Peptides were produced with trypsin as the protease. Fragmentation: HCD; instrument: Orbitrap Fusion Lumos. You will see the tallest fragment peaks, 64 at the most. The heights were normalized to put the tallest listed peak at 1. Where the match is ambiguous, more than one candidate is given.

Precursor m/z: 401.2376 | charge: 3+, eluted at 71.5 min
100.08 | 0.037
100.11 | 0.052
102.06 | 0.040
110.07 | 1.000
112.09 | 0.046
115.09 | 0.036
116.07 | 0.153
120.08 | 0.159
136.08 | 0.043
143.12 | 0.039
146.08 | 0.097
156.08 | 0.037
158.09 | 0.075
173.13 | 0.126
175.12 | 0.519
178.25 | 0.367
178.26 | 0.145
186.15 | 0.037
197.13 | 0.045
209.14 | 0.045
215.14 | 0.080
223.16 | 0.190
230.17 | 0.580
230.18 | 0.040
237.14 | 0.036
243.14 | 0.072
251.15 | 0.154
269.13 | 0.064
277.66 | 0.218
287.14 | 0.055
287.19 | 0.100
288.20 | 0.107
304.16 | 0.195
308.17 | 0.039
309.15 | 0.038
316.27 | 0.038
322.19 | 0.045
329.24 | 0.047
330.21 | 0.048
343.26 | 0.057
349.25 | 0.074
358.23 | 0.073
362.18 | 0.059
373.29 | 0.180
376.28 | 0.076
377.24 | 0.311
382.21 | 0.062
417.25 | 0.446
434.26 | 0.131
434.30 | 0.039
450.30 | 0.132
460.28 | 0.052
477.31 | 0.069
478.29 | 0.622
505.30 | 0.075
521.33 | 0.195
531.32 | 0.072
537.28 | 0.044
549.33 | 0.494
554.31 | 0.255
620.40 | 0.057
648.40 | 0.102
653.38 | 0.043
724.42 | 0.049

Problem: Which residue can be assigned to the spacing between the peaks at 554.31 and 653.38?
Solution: The residue matching the gap of 99.07 is valine (V), residue mass 99.07.

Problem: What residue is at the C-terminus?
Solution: Arginine (R)

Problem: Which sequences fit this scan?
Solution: [TMT6plex]-FTAVHLER
Certainty: 99%

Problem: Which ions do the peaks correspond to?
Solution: 175.12 y1, 304.16 y2, 417.25 y3, 554.31 y4, 277.66 y4^2, 653.38 y5, 724.42 y6, 377.24 b1, 478.29 b2, 549.33 b3, 648.40 b4, 158.09 y1-NH3, 287.14 y2-NH3, 537.28 y4-NH3, 460.28 b2-H2O, 531.32 b3-H2O, 349.25 a1, 450.30 a2, 521.33 a3, 620.40 a4, 209.14 int(VH-CO), 215.14 int(LE-CO), 223.16 int(HL-CO), 237.14 int(VH), 243.14 int(LE), 251.15 int(HL), 308.17 int(AVH), 102.06 immonium E, 110.07 immonium H, 112.09 immonium R-NH3, 120.08 immonium F, 230.17 cleaved tag

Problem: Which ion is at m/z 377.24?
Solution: The signal at m/z 377.24 corresponds to b1, namely the first residue (F), charge 1+.

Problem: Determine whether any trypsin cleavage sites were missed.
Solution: Zero.